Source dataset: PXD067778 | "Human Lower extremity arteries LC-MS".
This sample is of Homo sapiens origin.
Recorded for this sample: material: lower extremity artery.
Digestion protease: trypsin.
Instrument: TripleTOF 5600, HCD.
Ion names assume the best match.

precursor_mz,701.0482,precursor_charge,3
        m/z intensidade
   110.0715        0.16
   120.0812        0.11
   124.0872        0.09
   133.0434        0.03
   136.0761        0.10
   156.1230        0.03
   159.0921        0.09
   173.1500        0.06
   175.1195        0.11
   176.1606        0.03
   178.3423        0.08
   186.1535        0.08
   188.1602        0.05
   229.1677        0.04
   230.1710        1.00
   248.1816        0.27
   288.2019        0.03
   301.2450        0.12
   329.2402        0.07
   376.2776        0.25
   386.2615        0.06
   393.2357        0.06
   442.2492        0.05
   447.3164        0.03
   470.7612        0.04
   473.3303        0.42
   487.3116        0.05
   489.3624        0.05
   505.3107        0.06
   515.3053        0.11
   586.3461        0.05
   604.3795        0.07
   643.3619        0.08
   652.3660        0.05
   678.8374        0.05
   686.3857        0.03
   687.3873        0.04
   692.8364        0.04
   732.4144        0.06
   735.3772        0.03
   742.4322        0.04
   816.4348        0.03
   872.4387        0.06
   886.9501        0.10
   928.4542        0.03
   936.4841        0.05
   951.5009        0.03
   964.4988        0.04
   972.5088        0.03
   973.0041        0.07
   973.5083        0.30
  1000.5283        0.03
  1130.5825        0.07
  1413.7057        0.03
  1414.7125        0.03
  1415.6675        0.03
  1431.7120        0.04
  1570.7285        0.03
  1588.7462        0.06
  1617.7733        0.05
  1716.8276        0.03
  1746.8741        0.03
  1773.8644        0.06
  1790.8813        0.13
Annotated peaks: nothing assigned
Match: not identified